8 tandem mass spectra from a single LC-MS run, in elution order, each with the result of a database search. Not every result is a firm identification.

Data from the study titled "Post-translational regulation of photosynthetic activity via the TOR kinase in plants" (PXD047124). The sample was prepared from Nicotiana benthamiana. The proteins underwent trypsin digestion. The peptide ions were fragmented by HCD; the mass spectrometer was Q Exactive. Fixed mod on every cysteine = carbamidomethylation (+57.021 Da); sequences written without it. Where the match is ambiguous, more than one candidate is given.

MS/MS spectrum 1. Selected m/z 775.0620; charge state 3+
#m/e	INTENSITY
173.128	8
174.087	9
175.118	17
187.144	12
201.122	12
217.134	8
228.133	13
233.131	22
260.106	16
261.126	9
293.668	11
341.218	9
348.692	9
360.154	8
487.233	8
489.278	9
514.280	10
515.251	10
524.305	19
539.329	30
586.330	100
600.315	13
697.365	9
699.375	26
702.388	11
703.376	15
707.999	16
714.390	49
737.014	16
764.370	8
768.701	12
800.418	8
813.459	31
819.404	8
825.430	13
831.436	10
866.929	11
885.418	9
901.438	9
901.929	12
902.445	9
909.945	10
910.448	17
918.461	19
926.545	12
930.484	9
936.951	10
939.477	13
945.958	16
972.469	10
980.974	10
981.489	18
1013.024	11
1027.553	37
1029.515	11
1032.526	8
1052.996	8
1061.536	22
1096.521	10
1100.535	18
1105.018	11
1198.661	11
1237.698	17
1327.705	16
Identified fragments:
m/z 175.12: y1 +R
m/z 703.38: y7
m/z 930.48: y9 +NL
m/z 1027.55: y10 +P
m/z 514.28: y10^2
m/z 1237.70: y12 +PI
m/z 825.43: y16^2
m/z 939.48: y18^2 +DL
m/z 1013.02: y19^2 +F
m/z 1061.54: y20^2 +P
m/z 174.09: a2
Likeliest peptide: NSPFDLSTSHPIPNLGSPTSVR, good, 90%
Molecular formula: C101H159N29O34
Bond coverage: 9 of 21
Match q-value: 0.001

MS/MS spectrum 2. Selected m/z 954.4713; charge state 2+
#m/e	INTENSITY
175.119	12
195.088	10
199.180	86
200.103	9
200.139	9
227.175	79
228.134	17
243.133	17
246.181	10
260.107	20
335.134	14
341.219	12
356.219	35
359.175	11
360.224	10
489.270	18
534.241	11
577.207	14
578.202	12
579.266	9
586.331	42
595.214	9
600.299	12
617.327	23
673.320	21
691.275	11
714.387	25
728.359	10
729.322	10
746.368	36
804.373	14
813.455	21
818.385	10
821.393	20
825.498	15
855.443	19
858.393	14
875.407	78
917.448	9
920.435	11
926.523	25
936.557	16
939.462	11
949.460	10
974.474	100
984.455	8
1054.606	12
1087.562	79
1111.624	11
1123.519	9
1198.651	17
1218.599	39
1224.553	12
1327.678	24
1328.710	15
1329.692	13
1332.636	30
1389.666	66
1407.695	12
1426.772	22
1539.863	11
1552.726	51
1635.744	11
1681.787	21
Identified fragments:
m/z 246.18: y2 +VK
m/z 360.22: y3 +N
m/z 489.27: y4 +E
m/z 617.33: y5 +Q
m/z 746.37: y6 +E
m/z 875.41: y7 +Q[Deamidated]
m/z 974.47: y8 +V
m/z 1087.56: y9 +L
m/z 1218.60: y10 +M
m/z 1332.64: y11 +N
m/z 1389.67: y12 +G
m/z 1552.73: y13 +Y
m/z 1681.79: y14 +E
m/z 227.18: b2 +LL
m/z 356.22: b3 +E
m/z 821.39: b7
m/z 600.30: y5-NH3
m/z 728.36: y6-H2O
m/z 858.39: y7-NH3
m/z 673.32: b6-NH3
m/z 804.37: b7-NH3
m/z 917.45: b8-NH3
m/z 199.18: a2
m/z 243.13: int(LE)
m/z 335.13: int(YGN)
m/z 359.18: int(NML)
Likeliest peptide: LLEYGNMLVQ[Deamidated]EQENVK, firm, 99%
Molecular formula: C83H134N20O29S
Bond coverage: 13 of 15
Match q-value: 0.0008

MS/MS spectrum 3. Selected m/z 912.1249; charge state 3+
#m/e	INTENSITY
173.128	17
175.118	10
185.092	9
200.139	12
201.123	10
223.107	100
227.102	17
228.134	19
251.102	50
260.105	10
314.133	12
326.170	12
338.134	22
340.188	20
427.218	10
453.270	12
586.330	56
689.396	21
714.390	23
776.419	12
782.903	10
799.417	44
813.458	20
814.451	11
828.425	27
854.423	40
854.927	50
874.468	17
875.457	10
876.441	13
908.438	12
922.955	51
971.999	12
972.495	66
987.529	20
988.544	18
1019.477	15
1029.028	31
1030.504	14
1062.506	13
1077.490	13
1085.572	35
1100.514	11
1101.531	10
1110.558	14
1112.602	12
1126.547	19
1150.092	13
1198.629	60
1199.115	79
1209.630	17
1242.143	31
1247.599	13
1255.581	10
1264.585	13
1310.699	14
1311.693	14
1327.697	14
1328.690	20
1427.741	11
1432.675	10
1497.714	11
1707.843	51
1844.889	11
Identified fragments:
m/z 876.44: y7
m/z 1126.55: y9 +SY
m/z 1255.58: y10 +E
m/z 1497.71: y12 +LE
m/z 1707.84: y14 +PI
m/z 854.42: y14^2
m/z 1844.89: y15 +H
m/z 922.96: y15^2
m/z 972.50: y16^2 +V
m/z 1029.03: y17^2 +I
m/z 1085.57: y18^2 +L
m/z 1150.09: y19^2 +E
m/z 1198.63: y20^2 +P
m/z 799.42: y20^3
m/z 1242.14: y21^2 +S
m/z 828.43: y21^3
m/z 251.10: b2 +SY
m/z 338.13: b3 +S
m/z 223.11: a2
m/z 173.13: int(SI-CO)
m/z 185.09: int(SP)
m/z 201.12: int(SI)
m/z 227.10: int(PE)
m/z 314.13: int(SPE)
m/z 340.19: int(PEL)
m/z 427.22: int(SPEL)
m/z 453.27: int(PELI)
m/z 689.40: int(PELIVH)
m/z 854.93: y14^2 iso1
Likeliest peptide: SYSPELIVHPILEESYSIRDEEK via the M+1 peak, firm, 99%
Molecular formula: C122H189N29O42
Bond coverage: 12 of 22
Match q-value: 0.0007

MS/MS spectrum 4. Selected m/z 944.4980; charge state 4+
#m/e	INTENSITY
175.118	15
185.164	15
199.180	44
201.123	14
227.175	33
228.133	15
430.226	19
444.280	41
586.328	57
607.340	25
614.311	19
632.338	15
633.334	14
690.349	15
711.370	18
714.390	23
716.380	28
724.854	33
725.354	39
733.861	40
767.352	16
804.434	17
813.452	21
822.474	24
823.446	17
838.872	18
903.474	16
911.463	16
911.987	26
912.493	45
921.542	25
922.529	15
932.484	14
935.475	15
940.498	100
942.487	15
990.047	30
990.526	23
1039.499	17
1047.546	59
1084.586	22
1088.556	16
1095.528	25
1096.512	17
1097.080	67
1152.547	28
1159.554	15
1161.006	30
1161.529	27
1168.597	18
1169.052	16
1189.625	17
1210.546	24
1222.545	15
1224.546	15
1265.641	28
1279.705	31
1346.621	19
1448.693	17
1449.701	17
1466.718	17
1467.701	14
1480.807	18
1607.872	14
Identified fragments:
m/z 444.28: y4
m/z 607.34: y5 +Y
m/z 822.47: y7 +SK
m/z 921.54: y8 +V
m/z 1279.71: y11 +NMI
m/z 1607.87: y15
m/z 804.43: y15^2
m/z 911.99: y18^2 +GGT
m/z 940.50: y19^2 +G
m/z 990.05: y20^2 +V
m/z 1047.55: y21^2 +D
m/z 1097.08: y22^2 +V
m/z 227.18: b2 +IL
m/z 1095.53: b9
m/z 1152.55: b10 +G
m/z 1265.64: b11 +L
m/z 633.33: b11^2
m/z 690.35: b12^2 +N
m/z 1466.72: b13 +S
m/z 733.86: b13^2
m/z 903.47: y18-NH3^2
m/z 1088.56: y22-NH3^2
m/z 1448.69: b13-H2O
m/z 1449.70: b13-NH3
m/z 724.85: b13-H2O^2
m/z 725.35: b13-NH3^2
m/z 199.18: a2
m/z 201.12: int(SI)
m/z 228.13: int(LN)
m/z 912.49: y18^2 iso1
Likeliest peptide: ILEDYKGFEGLNSIVDVGGGTGATVNMIVSKYPSIK via the M+3 peak, good, 90%
Molecular formula: C169H271N41O54S
Bond coverage: 17 of 35
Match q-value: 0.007

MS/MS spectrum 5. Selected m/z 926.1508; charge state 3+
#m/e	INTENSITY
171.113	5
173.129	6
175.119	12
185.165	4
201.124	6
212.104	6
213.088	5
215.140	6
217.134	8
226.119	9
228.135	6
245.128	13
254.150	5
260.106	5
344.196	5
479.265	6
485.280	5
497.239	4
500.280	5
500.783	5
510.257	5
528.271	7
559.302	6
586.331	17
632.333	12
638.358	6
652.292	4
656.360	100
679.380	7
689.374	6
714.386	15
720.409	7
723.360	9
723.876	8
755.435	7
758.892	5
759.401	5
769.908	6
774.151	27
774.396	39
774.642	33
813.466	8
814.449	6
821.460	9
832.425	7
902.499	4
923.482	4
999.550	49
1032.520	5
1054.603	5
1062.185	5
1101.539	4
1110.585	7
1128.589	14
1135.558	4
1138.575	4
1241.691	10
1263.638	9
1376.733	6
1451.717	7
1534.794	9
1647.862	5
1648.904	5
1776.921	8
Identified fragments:
m/z 559.30: y5
m/z 656.36: y6 +P
m/z 755.44: y7 +V
m/z 902.50: y8 +F
m/z 999.55: y9 +P
m/z 500.28: y9^2
m/z 1128.59: y10 +E
m/z 1241.69: y11 +I
m/z 720.41: b6
m/z 821.46: b7 +T
m/z 1263.64: b11
m/z 1376.73: b12 +L
m/z 1534.79: b14 +SA
m/z 1647.86: b15 +I
m/z 1776.92: b16 +E
m/z 638.36: y6-H2O
m/z 1110.59: y10-H2O
m/z 1101.54: y20-NH3^2
m/z 723.36: b13-H2O^2
m/z 758.89: b14-H2O^2
m/z 173.13: int(LS-CO)
m/z 201.12: int(LS)
m/z 213.09: int(PD)
m/z 217.13: int(PF-CO)
m/z 245.13: int(PF)
m/z 344.20: int(PFV)
m/z 510.26: int(PPSLD)
m/z 500.78: y9^2 iso1
m/z 759.40: b14-H2O^2 iso1
Likeliest peptide: KLPFAYTPDTELSAIEPFVPPSLDK via the M+1 peak, good, 90%
Molecular formula: C131H199N27O39
Bond coverage: 11 of 24
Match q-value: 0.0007

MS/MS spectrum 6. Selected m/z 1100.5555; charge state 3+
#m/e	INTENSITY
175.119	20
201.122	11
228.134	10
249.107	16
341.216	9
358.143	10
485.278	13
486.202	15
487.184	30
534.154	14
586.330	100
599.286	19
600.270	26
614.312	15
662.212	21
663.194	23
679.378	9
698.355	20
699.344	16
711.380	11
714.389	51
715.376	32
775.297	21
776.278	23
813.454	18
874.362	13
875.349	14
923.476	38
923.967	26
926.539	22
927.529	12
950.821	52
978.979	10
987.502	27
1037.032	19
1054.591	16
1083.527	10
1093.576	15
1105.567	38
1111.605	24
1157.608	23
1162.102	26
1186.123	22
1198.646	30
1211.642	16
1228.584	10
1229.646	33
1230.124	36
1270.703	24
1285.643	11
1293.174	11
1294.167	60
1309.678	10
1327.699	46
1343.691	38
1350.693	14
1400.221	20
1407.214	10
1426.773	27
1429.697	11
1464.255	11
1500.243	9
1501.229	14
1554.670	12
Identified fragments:
m/z 1105.57: y19^2
m/z 1162.10: y20^2 +I
m/z 1211.64: y21^2 +V
m/z 1293.17: y22^2 +Y
m/z 1407.21: y24^2 +NN
m/z 1500.24: y26^2 +GE
m/z 201.12: b2 +VT
m/z 1343.69: b13-NH3
Likeliest peptide: VTVGENNYVIGTLSAEERPQLMFDLVFEK via the M+1 peak, tentative, 55%; VTVGENN[Deamidated]YVIGTLSAEERPQLMFDLVFEK, speculative, 25%

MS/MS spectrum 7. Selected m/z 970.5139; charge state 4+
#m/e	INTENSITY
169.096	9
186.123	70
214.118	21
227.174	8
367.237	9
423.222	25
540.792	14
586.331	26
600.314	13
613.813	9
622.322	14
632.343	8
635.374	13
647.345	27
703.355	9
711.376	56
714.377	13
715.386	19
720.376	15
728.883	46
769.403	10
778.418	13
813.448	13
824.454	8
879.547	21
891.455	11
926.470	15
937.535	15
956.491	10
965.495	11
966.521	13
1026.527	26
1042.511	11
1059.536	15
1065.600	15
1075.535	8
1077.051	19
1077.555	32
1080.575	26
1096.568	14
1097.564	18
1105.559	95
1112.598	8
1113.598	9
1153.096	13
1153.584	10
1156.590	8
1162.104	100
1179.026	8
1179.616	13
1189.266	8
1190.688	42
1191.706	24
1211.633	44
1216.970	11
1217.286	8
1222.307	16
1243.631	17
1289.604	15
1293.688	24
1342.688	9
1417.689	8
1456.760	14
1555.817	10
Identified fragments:
m/z 423.22: y3 +FEK
m/z 635.37: y5 +LV
m/z 926.47: y15^2
m/z 1026.53: y17^2 +LS
m/z 1077.05: y18^2 +T
m/z 1105.56: y19^2 +G
m/z 1162.10: y20^2 +I
m/z 1211.63: y21^2 +V
m/z 1222.31: y32^3
m/z 214.12: b2 +NV
m/z 879.55: b8
m/z 1065.60: b10 +GE
m/z 1293.69: b12 +NN
m/z 647.35: b12^2
m/z 1456.76: b13 +Y
m/z 728.88: b13^2
m/z 1555.82: b14 +V
m/z 778.42: b14^2
m/z 1096.57: y19-H2O^2
m/z 1153.10: y20-H2O^2
m/z 1153.58: y20-NH3^2
m/z 720.38: b13-NH3^2
m/z 769.40: b14-H2O^2
m/z 186.12: a2
m/z 1077.56: y18^2 iso1
Likeliest peptide: NVPLRVTVGENNYVIGTLSAEERPQLMFDLVFEK via the M+1 peak, good, 90%
Molecular formula: C174H277N45O53S
Bond coverage: 12 of 33
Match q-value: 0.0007

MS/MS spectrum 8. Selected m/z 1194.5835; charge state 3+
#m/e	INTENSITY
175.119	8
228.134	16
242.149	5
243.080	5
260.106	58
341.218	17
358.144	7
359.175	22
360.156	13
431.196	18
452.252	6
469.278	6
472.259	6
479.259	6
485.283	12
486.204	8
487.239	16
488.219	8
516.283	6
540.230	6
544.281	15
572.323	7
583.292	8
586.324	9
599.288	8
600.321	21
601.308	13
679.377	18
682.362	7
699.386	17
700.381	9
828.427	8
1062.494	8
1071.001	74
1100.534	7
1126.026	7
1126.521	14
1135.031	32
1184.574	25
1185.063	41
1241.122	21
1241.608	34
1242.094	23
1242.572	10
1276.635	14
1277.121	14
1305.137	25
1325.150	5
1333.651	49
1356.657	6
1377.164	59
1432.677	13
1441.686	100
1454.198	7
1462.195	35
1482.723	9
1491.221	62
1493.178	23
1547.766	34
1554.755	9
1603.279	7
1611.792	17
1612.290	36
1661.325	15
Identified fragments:
m/z 540.23: y4
m/z 1462.20: y26^2
m/z 360.16: b3 +LDM
m/z 544.28: b5 +IA
m/z 516.28: a5
Likeliest peptide: LDMIAIPDFAAGAMENYGLVTYRETALLYDDK via the M+2 peak, tentative, 50%; LDMIAIPDFAAGAMEN[Deamidated]YGLVTYRETALLYDDK via the M+1 peak, speculative, 5%